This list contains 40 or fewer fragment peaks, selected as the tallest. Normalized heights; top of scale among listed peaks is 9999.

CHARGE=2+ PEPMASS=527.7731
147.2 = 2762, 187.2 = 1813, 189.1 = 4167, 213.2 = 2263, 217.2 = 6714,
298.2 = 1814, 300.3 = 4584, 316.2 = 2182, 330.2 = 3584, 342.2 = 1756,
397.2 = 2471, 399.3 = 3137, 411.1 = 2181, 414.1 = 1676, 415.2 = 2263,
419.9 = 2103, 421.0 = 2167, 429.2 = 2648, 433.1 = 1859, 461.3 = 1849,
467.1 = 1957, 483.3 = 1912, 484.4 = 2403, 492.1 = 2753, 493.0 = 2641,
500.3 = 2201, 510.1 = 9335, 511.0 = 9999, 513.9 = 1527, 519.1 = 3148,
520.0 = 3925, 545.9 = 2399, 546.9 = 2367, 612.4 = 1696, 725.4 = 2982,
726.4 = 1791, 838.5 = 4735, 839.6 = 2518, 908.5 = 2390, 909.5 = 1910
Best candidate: SELLESLNK with a sodium ion in place of a proton (+21.982 Da); the site is not settled
Certainty: 90%
Measured neutral mass: 1053.532 Da
Ions assigned:
- 147.2: y1
- 461.3: y4
- 612.4: y5
- 725.4: y6
- 838.5: y7
- 419.9: y7 2+
- 484.4: y8 2+
- 217.2: b2
- 330.2: b3
- 908.5: b8
- 189.1: a2
- 519.1: prec-H2O 2+
- 726.4: y6 iso1
- 839.6: y7 iso1

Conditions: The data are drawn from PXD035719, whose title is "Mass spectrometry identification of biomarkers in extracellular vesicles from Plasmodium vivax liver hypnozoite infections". Sample conditions: material: plasma extracellular vesicles. The digestion used trypsin. Setup: Orbitrap Fusion Lumos, HCD. Expect fragment mass errors of up to 0.5 m/z.